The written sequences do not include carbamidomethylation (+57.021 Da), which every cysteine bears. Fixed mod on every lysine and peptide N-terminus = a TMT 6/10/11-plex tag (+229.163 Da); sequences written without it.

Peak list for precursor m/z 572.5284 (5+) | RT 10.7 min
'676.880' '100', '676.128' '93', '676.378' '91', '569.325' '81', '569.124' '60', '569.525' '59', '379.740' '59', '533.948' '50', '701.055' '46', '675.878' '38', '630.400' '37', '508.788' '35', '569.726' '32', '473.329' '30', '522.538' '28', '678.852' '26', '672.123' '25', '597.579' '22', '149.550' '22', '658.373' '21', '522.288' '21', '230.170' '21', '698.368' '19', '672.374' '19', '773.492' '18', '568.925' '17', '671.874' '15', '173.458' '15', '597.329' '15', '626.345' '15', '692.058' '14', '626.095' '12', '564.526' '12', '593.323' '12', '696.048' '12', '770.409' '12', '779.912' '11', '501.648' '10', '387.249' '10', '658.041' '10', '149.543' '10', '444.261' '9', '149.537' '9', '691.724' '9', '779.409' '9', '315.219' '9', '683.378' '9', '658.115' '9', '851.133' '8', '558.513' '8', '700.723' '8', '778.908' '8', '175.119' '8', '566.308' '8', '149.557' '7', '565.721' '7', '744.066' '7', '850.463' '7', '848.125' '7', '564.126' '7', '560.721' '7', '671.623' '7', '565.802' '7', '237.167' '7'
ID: KADKESRPENEEERPK
Conf.: high, 99%
Runners-up: none in contention
Calculated monoisotopic mass: 2857.6069 Da; Error: -0.5 ppm; Bond coverage: 9 of 15; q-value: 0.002; Protein's organism: Homo sapiens
Labelled peaks: 569.325 [prec-NH3^5 13C] | 569.124 [prec-NH3^5] | 569.525 [prec-NH3^5 13C2] | 379.740 [y4++] | 533.948 [y11+++] | 701.055 [b12+++] | 630.400 [b5++] | 508.788 [y6++] | 569.726 [prec-NH3^5 13C3] | 473.329 [y2] | 678.852 [y9++] | 658.373 [b11+++ 13C] | 230.170 [tag ion] | 773.492 [b3] | 568.925 [prec-H2O^5] | 696.048 [y13+++] | 501.648 [b7+++] | 387.249 [b3++] | 658.041 [b11+++] | 444.261 [y5++] | 315.219 [y3++] | 566.308 [y7++ 13C] | 744.066 [b13+++] | 565.802 [y7++] | 237.167 [y2++]

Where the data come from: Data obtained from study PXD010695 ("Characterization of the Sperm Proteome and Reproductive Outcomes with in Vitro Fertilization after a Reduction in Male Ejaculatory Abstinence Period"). Organism(s): Homo sapiens. Sample details: material: sperm from semen; clinical group: normal. Protease used: trypsin. The instrument in this experiment was Orbitrap Fusion; ions were fragmented by HCD.